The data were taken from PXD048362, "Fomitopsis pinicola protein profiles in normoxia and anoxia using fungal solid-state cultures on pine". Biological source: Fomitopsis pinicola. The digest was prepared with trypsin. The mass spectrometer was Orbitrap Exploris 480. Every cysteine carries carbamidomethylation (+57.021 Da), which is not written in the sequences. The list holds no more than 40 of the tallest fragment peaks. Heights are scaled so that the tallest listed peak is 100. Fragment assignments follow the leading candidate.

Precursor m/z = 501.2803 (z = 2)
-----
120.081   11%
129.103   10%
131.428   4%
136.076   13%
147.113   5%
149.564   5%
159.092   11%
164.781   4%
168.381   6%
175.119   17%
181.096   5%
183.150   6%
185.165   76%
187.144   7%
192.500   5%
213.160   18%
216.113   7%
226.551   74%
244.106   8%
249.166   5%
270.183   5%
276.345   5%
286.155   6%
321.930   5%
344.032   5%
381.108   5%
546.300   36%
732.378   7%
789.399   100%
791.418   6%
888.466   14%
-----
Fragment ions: 175.119 y1 | 546.300 y5 | 732.378 y6 | 789.399 y7 | 888.466 y8 | 213.160 b2 | 270.183 b3 | 185.165 a2 | 216.113 int GW-28 | 244.106 int GW | 159.092 imm(W)
Candidate sequences:
1. LVGWGSVQR - firm, 99%
Modifications: none; Elemental formula: C45H72N14O12; Error: +0.6 ppm; Cleavages seen: 5 of 8; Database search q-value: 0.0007; Precursor neutral mass: 1000.546 Da